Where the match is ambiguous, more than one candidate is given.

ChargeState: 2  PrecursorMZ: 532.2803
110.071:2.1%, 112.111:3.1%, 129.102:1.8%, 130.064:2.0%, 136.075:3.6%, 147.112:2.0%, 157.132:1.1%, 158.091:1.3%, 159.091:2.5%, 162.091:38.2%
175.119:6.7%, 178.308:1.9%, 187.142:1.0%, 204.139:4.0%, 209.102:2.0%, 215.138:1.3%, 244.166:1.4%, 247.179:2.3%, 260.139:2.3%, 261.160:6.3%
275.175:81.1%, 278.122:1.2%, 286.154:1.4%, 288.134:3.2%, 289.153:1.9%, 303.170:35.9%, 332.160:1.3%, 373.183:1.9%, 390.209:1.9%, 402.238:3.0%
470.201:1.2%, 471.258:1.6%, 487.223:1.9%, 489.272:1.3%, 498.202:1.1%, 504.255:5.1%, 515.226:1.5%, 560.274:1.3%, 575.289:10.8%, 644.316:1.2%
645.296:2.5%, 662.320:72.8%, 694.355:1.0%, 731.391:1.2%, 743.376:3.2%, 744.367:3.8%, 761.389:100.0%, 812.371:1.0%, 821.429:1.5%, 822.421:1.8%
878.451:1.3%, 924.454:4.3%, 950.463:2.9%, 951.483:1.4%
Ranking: {"[Delta:H(2)C(2)]-IYVSANSGAR": "probable, 85%", "anything else": "outside chance, 15%"}
Modifications: an acetaldehyde adduct on the N-terminus
Calculated mass: 1062.5458 Da
Error: +0.2 ppm
Intensity explained: 77%
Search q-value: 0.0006
Order not shown by the fragments: G8-A9
Peak annotations:
761.389	b7
275.175	a2
662.320	y7
303.170	b2
575.289	y6
175.119	y1
504.255	y5
924.454	y9
136.075	immonium Y
743.376	b7-H2O
112.111	a1
402.238	b3
645.296	y7-NH3
373.183	y4-NH3
390.209	y4
487.223	y5-NH3
471.258	b4-H2O
286.154	y3-NH3
489.272	b4
158.091	y1-NH3
644.316	y7-H2O

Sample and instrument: For digestion, trypsin was used. For these measurements the instrument was Orbitrap Fusion Lumos and fragmentation was done by HCD.